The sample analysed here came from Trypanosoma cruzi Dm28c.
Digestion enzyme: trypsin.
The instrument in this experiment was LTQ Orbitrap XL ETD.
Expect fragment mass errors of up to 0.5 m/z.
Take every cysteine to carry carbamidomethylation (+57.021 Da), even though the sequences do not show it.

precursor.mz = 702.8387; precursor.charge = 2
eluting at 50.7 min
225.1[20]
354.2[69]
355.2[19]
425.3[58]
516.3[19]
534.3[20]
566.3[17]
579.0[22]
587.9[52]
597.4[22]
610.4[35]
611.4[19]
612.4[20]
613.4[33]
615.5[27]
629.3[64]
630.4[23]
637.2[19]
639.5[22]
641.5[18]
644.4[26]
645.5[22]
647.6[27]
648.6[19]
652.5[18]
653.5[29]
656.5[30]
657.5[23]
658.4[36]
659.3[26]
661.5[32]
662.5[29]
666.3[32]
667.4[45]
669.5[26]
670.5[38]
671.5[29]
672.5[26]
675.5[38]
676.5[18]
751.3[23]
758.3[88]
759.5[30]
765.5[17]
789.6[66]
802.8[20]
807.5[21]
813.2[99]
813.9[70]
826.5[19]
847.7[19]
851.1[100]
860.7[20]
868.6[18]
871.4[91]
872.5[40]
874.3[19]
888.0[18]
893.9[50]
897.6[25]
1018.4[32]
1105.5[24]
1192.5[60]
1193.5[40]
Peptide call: VLSSFIEDM(ox)YGK (confidence 99%)
Elemental formula: C63H97N13O21S
Cleavages seen: 7 of 11
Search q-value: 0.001
Protein: Histone H2B (TCDM_14237, V5D812)
Residues: 71-82
Taxon: Trypanosoma cruzi
Measured neutral mass: 1403.663 Da
Fragment matches:
225.1[20] [unassigned]
354.2[69] [unassigned]
355.2[19] [unassigned]
425.3[58] [unassigned]
516.3[19] [b5-H2O]
534.3[20] [b5]
566.3[17] [unassigned]
579.0[22] [unassigned]
587.9[52] [unassigned]
597.4[22] [unassigned]
610.4[35] [unassigned]
611.4[19] [unassigned]
612.4[20] [unassigned]
613.4[33] [unassigned]
615.5[27] [unassigned]
629.3[64] [y5]
630.4[23] [y5 isotope]
637.2[19] [unassigned]
639.5[22] [unassigned]
641.5[18] [unassigned]
644.4[26] [unassigned]
645.5[22] [unassigned]
647.6[27] [unassigned]
648.6[19] [unassigned]
652.5[18] [unassigned]
653.5[29] [y11++]
656.5[30] [unassigned]
657.5[23] [unassigned]
658.4[36] [unassigned]
659.3[26] [unassigned]
661.5[32] [unassigned]
662.5[29] [unassigned]
666.3[32] [unassigned]
667.4[45] [unassigned]
669.5[26] [unassigned]
670.5[38] [unassigned]
671.5[29] [unassigned]
672.5[26] [unassigned]
675.5[38] [unassigned]
676.5[18] [unassigned]
751.3[23] [unassigned]
758.3[88] [y6]
759.5[30] [y6 isotope]
765.5[17] [unassigned]
789.6[66] [unassigned]
802.8[20] [unassigned]
807.5[21] [unassigned]
813.2[99] [unassigned]
813.9[70] [unassigned]
826.5[19] [unassigned]
847.7[19] [unassigned]
851.1[100] [unassigned]
860.7[20] [unassigned]
868.6[18] [unassigned]
871.4[91] [y7]
872.5[40] [y7 isotope]
874.3[19] [unassigned]
888.0[18] [unassigned]
893.9[50] [unassigned]
897.6[25] [unassigned]
1018.4[32] [y8]
1105.5[24] [y9]
1192.5[60] [y10]
1193.5[40] [y10 isotope]